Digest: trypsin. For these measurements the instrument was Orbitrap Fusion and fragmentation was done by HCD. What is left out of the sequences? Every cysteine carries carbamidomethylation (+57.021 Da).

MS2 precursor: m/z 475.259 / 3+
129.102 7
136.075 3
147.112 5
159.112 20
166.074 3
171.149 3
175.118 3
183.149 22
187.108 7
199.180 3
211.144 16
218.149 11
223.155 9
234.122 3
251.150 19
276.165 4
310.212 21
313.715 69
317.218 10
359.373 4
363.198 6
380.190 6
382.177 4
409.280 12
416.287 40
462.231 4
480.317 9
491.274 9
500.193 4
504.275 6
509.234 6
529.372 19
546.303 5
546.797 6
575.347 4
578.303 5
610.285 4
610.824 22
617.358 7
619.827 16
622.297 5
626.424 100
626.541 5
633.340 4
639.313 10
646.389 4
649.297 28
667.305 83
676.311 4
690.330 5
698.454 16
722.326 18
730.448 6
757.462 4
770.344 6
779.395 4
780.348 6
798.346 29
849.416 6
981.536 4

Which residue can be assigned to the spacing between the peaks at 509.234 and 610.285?
The gap is 101.051, which matches threonine (T), residue mass 101.048.

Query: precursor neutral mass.
1422.755 Da, i.e. (m/z − 1.00728) × 3.

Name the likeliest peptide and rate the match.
{"LHEETGMPIVVAK": "99%"}

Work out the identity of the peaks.
129.102 is y1-H2O; 147.112 is y1; 159.112 is y3++; 183.149 is int(PI-CO); 211.144 is int(PI); 218.149 is y2; 223.155 is a2; 251.150 is b2; 310.212 is int(PIV); 313.715 is y6++; 317.218 is y3; 380.190 is b3; 409.280 is int(PIVV); 416.287 is y4; 480.317 is int(PIVVA); 509.234 is b4; 529.372 is y5; 578.303 is y11-H2O++; 610.285 is b5; 626.424 is y6; 639.313 is a6; 649.297 is b6-H2O; 667.305 is b6; 757.462 is y7; 770.344 is a7; 798.346 is b7

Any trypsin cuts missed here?
None present.